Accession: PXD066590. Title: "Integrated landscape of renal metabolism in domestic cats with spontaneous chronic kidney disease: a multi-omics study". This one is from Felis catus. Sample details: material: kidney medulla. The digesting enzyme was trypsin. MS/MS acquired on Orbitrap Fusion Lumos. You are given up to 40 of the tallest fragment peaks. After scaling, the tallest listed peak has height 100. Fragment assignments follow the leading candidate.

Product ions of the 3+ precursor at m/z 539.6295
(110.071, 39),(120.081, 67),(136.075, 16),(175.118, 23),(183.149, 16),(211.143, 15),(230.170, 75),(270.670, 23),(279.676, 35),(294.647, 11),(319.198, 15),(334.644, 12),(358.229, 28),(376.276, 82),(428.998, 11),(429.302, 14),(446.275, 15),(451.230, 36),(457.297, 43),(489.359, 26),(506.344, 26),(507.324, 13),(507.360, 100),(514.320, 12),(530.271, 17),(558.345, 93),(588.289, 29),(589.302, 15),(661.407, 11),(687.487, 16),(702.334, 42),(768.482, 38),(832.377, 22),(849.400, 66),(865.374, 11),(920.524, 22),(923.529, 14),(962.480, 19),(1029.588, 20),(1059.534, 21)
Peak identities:
y1 +R 175.118
y3 +FE 451.230
y4 +H 588.289
y4++ 294.647
y5 +N 702.334
y6 +F 849.400
y7 +L 962.480
y8 +P 1059.534
y8++ 530.271
b1 +(tmt)-Q 358.229
b2 +V 457.297
b3 +T 558.345
b5 +PL 768.482
b7 +FN 1029.588
y6-NH3 832.377
a2 429.302
PL-CO internal 183.149
PL internal 211.143
H immonium 110.071
F immonium 120.081
intact tag 230.170
Ranked matches:
- (tmt)-QVTPLFNHFER [very strong]
Molecular formula: C72[13C]4H114N19[15N]O19 | Mass error: -0.4 ppm | Explained intensity: 61% | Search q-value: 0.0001 | Protein: Aminopeptidase N (ANPEP, P79171) | Protein positions: 726-736 | Precursor neutral mass: 1615.867 Da